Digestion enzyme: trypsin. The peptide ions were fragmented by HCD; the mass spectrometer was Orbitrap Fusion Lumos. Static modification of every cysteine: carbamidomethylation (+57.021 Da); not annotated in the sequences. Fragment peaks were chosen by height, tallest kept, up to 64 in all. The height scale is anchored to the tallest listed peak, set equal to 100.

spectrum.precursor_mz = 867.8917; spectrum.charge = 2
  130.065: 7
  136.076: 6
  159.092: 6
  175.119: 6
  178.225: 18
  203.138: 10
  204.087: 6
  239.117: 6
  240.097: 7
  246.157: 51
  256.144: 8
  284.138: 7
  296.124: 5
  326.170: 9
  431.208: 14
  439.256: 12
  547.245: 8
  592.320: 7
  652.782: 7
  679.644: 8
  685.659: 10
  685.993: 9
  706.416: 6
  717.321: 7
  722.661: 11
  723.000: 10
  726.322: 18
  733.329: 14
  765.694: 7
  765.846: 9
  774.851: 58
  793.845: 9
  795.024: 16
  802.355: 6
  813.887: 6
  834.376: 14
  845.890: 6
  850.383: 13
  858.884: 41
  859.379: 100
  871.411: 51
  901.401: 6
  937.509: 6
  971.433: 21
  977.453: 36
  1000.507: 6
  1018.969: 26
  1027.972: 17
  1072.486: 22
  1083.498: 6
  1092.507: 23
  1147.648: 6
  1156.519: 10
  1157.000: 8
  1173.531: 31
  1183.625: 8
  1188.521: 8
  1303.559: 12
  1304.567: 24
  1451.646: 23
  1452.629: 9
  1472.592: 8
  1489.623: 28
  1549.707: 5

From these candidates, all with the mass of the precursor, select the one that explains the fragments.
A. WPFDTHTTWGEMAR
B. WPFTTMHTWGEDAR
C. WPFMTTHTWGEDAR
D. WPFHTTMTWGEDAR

C, WPFMTTHTWGEDAR. Matching b and y ions: 11 for A, 16 for B, 18 for C and 15 for D.

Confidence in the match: 99%
Peak assignments: 159.092 is Imm-W; 175.119 is y(1); 246.157 is y(2); 256.144 is a(2); 284.138 is b(2); 431.208 is b(3); 547.245 is y(5); 652.782 is y(11)++; 717.321 is y(12)-H2O++; 726.322 is y(12)++; 733.329 is y(6); 765.846 is y(13)-H2O++; 774.851 is y(13)++; 834.376 is y(7); 858.884 is p-H2O++; 859.379 is p-NH3++; 901.401 is b(7); 971.433 is y(8); 1072.486 is y(9); 1156.519 is y(10)-NH3; 1173.531 is y(10); 1188.521 is b(9); 1304.567 is y(11); 1451.646 is y(12); 1489.623 is b(12)